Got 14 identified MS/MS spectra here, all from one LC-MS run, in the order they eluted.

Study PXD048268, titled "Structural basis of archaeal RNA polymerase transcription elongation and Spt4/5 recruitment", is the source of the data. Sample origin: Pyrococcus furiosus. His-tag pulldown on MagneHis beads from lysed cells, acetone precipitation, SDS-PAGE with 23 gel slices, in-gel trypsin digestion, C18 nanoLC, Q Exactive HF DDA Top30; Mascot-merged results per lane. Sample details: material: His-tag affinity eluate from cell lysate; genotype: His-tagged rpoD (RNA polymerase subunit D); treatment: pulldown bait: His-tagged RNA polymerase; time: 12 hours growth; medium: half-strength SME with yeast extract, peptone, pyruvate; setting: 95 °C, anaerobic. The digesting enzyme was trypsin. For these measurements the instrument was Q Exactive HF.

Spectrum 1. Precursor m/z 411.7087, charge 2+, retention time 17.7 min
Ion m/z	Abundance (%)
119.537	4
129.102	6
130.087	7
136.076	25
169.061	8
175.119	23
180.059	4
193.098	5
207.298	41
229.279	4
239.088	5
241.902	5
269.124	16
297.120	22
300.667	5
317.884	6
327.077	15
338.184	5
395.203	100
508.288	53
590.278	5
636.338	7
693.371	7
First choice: EGGALGYR - secure
Precursor error: -0.4 ppm; Protein: Large ribosomal subunit protein uL30 (rpl30, Q9HH78); Order not shown by the fragments: G3-A4
Assignments:
136.076  imm(Y)
169.061  b2-H2O
175.119  y1
297.120  b4-H2O
338.184  y2
395.203  y3
508.288  y4
636.338  y6
693.371  y7

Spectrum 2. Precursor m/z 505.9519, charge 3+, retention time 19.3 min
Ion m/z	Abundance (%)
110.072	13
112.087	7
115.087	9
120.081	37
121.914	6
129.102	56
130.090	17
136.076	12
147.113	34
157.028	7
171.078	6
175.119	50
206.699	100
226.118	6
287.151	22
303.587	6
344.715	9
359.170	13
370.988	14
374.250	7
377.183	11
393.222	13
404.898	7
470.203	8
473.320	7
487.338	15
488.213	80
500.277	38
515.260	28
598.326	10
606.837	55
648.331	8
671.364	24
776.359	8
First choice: FRPLRDEDIAKR - probable
Precursor error: +1.4 ppm; Protein: Replication factor C small subunit (rfcS, Q8U4J3); Order not shown by the fragments: F1-R2, P3-D6, E7-D8, A10-K11
Assignments:
112.087  imm(R-NH3)
120.081  imm(F)
175.119  y1
287.151  b2-NH3
374.250  y3
393.222  b6++
487.338  y4
500.277  precursor-NH3+++
515.260  b8++
606.837  y10++
671.364  b11++

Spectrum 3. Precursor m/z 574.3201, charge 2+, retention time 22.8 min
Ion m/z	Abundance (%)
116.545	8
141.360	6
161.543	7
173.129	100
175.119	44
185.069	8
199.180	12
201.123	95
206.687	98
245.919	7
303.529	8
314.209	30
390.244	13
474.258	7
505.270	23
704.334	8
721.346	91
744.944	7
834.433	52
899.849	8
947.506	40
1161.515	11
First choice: SLLITDDSKR - secure
Precursor error: +1.0 ppm; Protein: VapC ribonuclease PF0355 (PF0355, Q8U3V0); Order not shown by the fragments: S1-L2, T5-D6, S8-K9
Assignments:
173.129  a2
175.119  y1
201.123  b2
314.209  b3
390.244  y3
474.258  y8++
505.270  y4
704.334  y6-NH3
721.346  y6
834.433  y7
947.506  y8

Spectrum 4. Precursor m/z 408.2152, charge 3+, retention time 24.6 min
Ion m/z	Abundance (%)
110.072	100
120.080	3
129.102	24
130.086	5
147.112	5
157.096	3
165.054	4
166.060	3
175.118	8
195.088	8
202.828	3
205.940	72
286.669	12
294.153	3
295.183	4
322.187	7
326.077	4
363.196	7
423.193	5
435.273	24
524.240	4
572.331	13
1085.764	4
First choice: HGVEEVHIFR - secure
Precursor error: -1.4 ppm; Protein: 6,7-dimethyl-8-ribityllumazine synthase (ribH, Q8U4L8); Order not shown by the fragments: H1-G2, E5-V6
Assignments:
110.072  imm(H)
120.080  imm(F)
129.102  GV-CO internal
157.096  GV internal
175.118  y1
195.088  b2
286.669  y4++
294.153  b3
322.187  y2
423.193  b4
435.273  y3
572.331  y4

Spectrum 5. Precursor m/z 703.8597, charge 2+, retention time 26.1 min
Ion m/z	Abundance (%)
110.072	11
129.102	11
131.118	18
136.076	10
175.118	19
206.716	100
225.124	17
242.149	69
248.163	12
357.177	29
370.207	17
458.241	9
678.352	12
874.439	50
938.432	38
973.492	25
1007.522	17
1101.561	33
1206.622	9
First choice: IQQVGIYM[Oxidation]GPER - probable
Precursor error: +1.7 ppm; Order not shown by the fragments: I1-Q2, G5-E11
Assignments:
136.076  imm(Y)
175.118  y1
225.124  b2-NH3
242.149  b2
370.207  b3
874.439  y8-CH4SO
938.432  y8
1101.561  y10-CH4SO

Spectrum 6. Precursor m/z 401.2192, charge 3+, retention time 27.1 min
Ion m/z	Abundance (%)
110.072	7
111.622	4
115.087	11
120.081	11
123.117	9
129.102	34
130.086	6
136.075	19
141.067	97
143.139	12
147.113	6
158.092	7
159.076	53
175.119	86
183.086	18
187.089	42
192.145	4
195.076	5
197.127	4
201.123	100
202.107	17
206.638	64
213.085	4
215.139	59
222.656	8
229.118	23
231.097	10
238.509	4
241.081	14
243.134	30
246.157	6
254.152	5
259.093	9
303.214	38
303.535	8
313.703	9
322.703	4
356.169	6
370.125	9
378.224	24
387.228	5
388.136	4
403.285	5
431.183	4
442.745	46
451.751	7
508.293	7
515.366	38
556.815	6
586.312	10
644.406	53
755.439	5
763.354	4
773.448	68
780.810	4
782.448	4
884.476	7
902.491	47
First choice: ADLEEELVKR - secure
Precursor error: +0.6 ppm; Protein: acetate--CoA ligase (ADP-forming) (PFDSM3638_01105, A0A5C0XNE9); Order not shown by the fragments: A1-D2, L7-V8
Assignments:
158.092  y1-NH3
159.076  a2
175.119  y1
201.123  DL-CO internal
215.139  LE-CO internal
229.118  DL internal
231.097  EE-CO internal
241.081  EE-H2O internal
243.134  LE internal
259.093  EE internal
303.214  y2
313.703  y5-H2O++
322.703  y5++
370.125  EEE-H2O internal
378.224  y6-H2O++
387.228  y6++
388.136  EEE internal
442.745  y7-H2O++
451.751  y7++
508.293  y8++
515.366  y4
644.406  y5
755.439  y6-H2O
773.448  y6
884.476  y7-H2O
902.491  y7

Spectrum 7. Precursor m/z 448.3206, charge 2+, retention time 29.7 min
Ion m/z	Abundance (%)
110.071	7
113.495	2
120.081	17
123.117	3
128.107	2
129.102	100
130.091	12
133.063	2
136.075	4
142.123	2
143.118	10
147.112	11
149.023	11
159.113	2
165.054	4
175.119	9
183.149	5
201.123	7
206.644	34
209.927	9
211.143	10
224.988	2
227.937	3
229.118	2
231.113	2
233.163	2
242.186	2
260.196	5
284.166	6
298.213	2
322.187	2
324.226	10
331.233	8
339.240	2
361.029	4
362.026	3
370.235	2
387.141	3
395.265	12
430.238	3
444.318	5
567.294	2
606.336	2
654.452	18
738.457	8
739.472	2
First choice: IKPIIALK - probable
Precursor error: +0.0 ppm; Protein: acetate--CoA ligase (ADP-forming) (PFDSM3638_09245, A0A5C0XXF6); Order not shown by the fragments: I1-K2
Assignments:
129.102  y1-H2O
147.112  y1
242.186  b2
260.196  y2
331.233  y3
339.240  b3
444.318  y4
654.452  y6

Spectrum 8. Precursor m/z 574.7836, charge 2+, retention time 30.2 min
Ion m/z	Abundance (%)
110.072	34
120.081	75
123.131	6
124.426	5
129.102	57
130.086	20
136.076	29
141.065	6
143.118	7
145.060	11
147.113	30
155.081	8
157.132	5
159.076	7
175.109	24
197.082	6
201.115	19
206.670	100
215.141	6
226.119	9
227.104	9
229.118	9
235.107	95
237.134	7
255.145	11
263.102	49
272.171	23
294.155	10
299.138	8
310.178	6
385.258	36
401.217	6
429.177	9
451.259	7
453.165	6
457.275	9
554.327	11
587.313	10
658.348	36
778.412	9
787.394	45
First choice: DFVEASDIPR - secure
Precursor error: +1.5 ppm; Protein: Molybdopterin biosynthesis protein MoeB (PFDSM3638_06430, A0A5C0XVV2); Order not shown by the fragments: D1-F2, S6-D7, P9-R10
Assignments:
120.081  imm(F)
141.065  AS-H2O internal
159.076  AS internal
229.118  VE internal
235.107  a2
255.145  y2-NH3
263.102  b2
272.171  y2
385.258  y3
587.313  y5
658.348  y6
787.394  y7

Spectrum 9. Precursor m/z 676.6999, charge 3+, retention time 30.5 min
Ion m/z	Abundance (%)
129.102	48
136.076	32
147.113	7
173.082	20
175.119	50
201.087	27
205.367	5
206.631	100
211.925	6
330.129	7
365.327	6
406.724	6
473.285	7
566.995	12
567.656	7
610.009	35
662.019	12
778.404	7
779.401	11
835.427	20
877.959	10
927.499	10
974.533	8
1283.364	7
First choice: AEEVARRIEGTTLENLAR - probable
Precursor error: +0.9 ppm; Protein: DNA-directed RNA polymerase subunit Rpo1C (rpo1C, Q8U0M5); Order not shown by the fragments: A1-E2, V4-R7, I8-E9, G10-E14, L16-A17
Assignments:
175.119  y1
201.087  b2
330.129  b3
406.724  b7++
473.285  y4
566.995  y15+++
610.009  y16+++
778.404  b14++
835.427  b15++
927.499  b17++
974.533  y9

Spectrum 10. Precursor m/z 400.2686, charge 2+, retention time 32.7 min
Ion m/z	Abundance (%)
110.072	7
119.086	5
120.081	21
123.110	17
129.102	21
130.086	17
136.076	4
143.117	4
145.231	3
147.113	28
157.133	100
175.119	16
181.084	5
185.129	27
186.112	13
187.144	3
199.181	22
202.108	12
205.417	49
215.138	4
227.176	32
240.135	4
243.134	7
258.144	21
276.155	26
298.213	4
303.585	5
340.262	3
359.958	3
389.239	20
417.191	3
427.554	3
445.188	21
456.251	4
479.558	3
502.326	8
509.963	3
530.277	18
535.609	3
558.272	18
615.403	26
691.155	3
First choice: AILLIEK - probable; else AIILLEK - outside chance
The sequence fits with Ile and with Leu.
Precursor error: +1.4 ppm; Order not shown by the fragments: A1-I2
Assignments (top candidate):
129.102  y1-H2O
130.086  y1-NH3
147.113  y1
157.133  a2
185.129  b2
199.181  IL-CO internal
215.138  IE-CO internal
227.176  IL internal
243.134  IE internal
258.144  y2-H2O
276.155  y2
298.213  b3
340.262  ILL internal
389.239  y3
502.326  y4
615.403  y5

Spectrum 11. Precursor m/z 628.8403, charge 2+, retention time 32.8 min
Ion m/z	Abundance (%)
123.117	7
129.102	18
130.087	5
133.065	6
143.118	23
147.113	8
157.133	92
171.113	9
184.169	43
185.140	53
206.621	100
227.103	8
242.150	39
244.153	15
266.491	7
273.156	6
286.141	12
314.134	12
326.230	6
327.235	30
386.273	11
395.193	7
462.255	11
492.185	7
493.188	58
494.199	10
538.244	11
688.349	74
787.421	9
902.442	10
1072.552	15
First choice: ALGIDVPESVEK - secure
Precursor error: +0.1 ppm; Protein: Sulfhydrogenase 2 subunit alpha (shyA, E7FHC4); Order not shown by the fragments: A1-L2, P7-E8, S9-E11
Assignments:
129.102  y1-H2O
130.087  y1-NH3
147.113  y1
157.133  a2
242.150  b3
286.141  GID internal
314.134  PES internal
462.255  y4
688.349  y6
787.421  y7
902.442  y8
1072.552  y10

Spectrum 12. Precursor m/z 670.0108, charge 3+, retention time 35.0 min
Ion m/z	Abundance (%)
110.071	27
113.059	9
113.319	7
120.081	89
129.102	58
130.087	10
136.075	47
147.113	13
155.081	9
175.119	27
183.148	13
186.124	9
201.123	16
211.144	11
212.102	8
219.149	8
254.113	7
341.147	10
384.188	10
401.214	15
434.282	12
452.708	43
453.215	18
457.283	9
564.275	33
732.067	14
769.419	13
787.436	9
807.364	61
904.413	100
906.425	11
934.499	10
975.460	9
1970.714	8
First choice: EYGKPIVFVAPGGEYPER - probable
Precursor error: +0.2 ppm; Protein: acetate--CoA ligase (ADP-forming) (PFDSM3638_01105, A0A5C0XNE9); Order not shown by the fragments: E1-V7, G12-E14, P16-E17
Assignments:
120.081  imm(F)
136.075  imm(Y)
155.081  PG internal
175.119  y1
183.148  PI-CO internal
186.124  GK internal
211.144  PI internal
212.102  PGG internal
341.147  PGGE internal
384.188  y3-NH3
401.214  y3
452.708  y8++
457.283  PIVF internal
564.275  y4
769.419  b7-H2O
787.436  b7
807.364  y7
904.413  y8
934.499  b8
975.460  y9

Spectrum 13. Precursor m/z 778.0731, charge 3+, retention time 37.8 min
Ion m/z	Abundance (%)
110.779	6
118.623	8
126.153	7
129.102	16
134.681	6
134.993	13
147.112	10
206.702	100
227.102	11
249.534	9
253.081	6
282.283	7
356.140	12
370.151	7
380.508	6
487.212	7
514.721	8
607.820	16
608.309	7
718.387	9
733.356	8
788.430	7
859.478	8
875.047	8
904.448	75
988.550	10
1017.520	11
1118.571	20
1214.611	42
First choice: FRVVTDGEITPEEALEEAAKK - probable
Precursor error: +0.7 ppm; Protein: DNA-directed RNA polymerase subunit Rpo11 (rpo11, Q8U4N1); Order not shown by the fragments: F1-D6, G7-E8, P11-E12, A14-K20
Assignments:
129.102  y1-H2O
147.112  y1
227.102  PE internal
607.820  y11++
718.387  b6
859.478  y8
904.448  b8
988.550  y9
1017.520  b9
1118.571  b10
1214.611  y11

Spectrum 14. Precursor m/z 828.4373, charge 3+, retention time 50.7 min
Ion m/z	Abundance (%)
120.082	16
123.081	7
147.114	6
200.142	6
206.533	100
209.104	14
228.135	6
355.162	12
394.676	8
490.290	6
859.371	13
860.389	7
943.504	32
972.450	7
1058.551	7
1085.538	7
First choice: AHVGEFM[Oxidation]ALLLNLDPEQVTELK - probable
Precursor error: +5.0 ppm; Protein: Ferritin-like-encapsulin shell fusion protein (enc, Q8U1L4); Order not shown by the fragments: A1-H2, V3-M7, L11-L13, P15-V18, T19-L21
Assignments:
120.082  imm(F)
147.114  y1
200.142  LN-CO internal
209.104  b2
228.135  LN internal
355.162  PEQ internal
394.676  b7++
490.290  y4
859.371  b8
943.504  y8
972.450  b9
1058.551  y9
1085.538  b10